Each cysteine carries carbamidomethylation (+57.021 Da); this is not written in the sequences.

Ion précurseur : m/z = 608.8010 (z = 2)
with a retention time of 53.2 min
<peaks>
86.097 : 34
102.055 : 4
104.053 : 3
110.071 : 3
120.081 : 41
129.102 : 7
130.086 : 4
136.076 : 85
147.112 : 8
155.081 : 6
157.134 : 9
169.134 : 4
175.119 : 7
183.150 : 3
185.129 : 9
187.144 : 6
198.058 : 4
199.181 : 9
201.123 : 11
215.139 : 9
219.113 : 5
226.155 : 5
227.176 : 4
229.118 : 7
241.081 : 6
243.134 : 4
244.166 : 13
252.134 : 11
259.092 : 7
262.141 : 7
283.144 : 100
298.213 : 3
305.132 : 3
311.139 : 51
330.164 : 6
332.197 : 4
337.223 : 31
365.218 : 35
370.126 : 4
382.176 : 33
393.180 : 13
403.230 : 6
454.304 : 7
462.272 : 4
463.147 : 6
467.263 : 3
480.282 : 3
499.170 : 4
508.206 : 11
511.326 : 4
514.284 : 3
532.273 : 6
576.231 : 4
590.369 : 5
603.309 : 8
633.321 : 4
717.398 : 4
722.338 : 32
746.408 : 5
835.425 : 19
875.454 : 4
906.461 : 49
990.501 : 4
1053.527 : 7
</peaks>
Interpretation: YFAIITDMDK (0.99)
Mods: none; Elemental formula: C56H85N11O17S; Matched intensity: 71%; Bonds covered: 9 of 9; Protein: Tropomyosin (PSYICH_LOCUS13360, A0A9P0GJV2); Location: 267-276; Observed mass: 1215.587 Da; Order not shown by the fragments: none
Explained peaks:
<peaks>
86.097 : 34 L/I immonium
102.055 : 4 unassigned
104.053 : 3 M immonium
110.071 : 3 unassigned
120.081 : 41 F immonium
129.102 : 7 y1-18
130.086 : 4 y1-17
136.076 : 85 Y immonium
147.112 : 8 y1
155.081 : 6 unassigned
157.134 : 9 internal AI-28
169.134 : 4 unassigned
175.119 : 7 unassigned
183.150 : 3 unassigned
185.129 : 9 internal AI
187.144 : 6 internal IT-28
198.058 : 4 unassigned
199.181 : 9 internal II-28
201.123 : 11 unassigned
215.139 : 9 internal IT
219.113 : 5 internal FA
226.155 : 5 unassigned
227.176 : 4 internal II
229.118 : 7 unassigned
241.081 : 6 unassigned
243.134 : 4 unassigned
244.166 : 13 unassigned
252.134 : 11 unassigned
259.092 : 7 unassigned
262.141 : 7 y2
283.144 : 100 a2
298.213 : 3 internal AII
305.132 : 3 y5(2+)
311.139 : 51 b2
330.164 : 6 internal ITD
332.197 : 4 internal FAI
337.223 : 31 unassigned
365.218 : 35 unassigned
370.126 : 4 unassigned
382.176 : 33 b3
393.180 : 13 y3
403.230 : 6 unassigned
454.304 : 7 unassigned
462.272 : 4 unassigned
463.147 : 6 internal TDMD
467.263 : 3 unassigned
480.282 : 3 unassigned
499.170 : 4 unassigned
508.206 : 11 y4
511.326 : 4 unassigned
514.284 : 3 unassigned
532.273 : 6 unassigned
576.231 : 4 unassigned
590.369 : 5 unassigned
603.309 : 8 unassigned
633.321 : 4 unassigned
717.398 : 4 unassigned
722.338 : 32 y6
746.408 : 5 unassigned
835.425 : 19 y7
875.454 : 4 unassigned
906.461 : 49 y8
990.501 : 4 unassigned
1053.527 : 7 y9
</peaks>

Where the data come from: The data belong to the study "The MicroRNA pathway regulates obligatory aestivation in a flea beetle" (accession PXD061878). The sample under study is from Psylliodes chrysocephalus. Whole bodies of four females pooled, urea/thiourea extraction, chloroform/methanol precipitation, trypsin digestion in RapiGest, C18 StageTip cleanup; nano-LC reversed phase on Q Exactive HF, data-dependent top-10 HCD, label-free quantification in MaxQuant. Sample conditions: material: whole body, adult females (pool of 4). enzyme=trypsin. Spectra were acquired by HCD fragmentation.